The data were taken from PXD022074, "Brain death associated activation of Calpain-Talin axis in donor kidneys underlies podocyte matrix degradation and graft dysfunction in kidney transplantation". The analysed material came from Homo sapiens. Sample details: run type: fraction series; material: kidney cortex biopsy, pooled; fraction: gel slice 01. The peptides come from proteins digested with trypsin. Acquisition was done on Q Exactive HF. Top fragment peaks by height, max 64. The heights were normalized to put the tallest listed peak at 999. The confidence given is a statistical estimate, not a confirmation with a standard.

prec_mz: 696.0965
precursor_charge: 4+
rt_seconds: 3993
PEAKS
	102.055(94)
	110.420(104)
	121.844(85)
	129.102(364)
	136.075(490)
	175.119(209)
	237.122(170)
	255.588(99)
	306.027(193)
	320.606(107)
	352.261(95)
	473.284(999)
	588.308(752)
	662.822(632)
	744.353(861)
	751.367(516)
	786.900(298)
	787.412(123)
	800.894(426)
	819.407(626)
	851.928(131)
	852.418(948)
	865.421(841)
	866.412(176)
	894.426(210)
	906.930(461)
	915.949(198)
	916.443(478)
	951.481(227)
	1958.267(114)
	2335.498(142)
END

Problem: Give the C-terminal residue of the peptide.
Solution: Residue: arginine (R).

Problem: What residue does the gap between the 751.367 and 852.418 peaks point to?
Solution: The gap comes to 101.051. The residue that fits is threonine (T), residue mass 101.048.

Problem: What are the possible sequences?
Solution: RVYWVDSRFDYIETVTYDGIQR [near certain]

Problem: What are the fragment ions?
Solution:
175.119  y1
473.284  y4
588.308  y5
751.367  y6
852.418  y7
951.481  y8
819.407  b6
662.822  b10++
744.353  b11++
800.894  b12++
865.421  b13++
915.949  b14++
906.930  b14-H2O++
102.055  imm E
136.075  imm Y

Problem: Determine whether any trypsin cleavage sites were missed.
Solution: Missed sites: 2, after R1 and R8.

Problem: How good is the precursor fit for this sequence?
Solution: With a calculated m/z of 696.0962, the error comes to +0.4 ppm.

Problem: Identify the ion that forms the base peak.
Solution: The m/z 473.284 peak is y4, meaning the last 4 residues (GIQR), charge 1+.

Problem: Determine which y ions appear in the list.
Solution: y1, y4, y5, y6, y7 and y8.